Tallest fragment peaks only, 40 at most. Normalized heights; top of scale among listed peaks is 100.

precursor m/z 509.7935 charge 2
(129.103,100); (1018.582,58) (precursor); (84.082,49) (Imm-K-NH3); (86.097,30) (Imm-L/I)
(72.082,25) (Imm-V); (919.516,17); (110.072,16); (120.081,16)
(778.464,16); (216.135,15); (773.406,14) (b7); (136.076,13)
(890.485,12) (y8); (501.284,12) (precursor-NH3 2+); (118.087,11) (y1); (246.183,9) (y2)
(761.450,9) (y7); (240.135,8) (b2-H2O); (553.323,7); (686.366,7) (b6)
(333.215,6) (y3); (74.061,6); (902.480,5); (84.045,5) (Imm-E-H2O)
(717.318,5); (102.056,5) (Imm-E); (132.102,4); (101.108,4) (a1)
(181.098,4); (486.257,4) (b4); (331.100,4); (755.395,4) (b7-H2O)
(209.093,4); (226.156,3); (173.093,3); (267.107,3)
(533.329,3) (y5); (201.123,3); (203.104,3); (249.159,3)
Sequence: KELDSLSKV (confidence 99%)
Formula: C44H79N11O16 | Calculated mass: 1017.5706 Da | Matched intensity: 52% | Measured neutral mass: 1017.572 Da | Stretches of unproven order: L3-D4, S5-L6

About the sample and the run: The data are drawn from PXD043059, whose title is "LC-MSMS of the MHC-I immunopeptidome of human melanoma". Sample origin: Homo sapiens. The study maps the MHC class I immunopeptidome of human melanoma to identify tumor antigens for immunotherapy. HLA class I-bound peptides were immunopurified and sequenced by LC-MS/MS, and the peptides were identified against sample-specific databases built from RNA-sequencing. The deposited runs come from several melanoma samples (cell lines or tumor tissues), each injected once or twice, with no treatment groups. The sample: extract: MHC class I immunoprecipitated peptides. Data were acquired on peptides that had not been treated with a protease. Instrument of acquisition: orbitrap.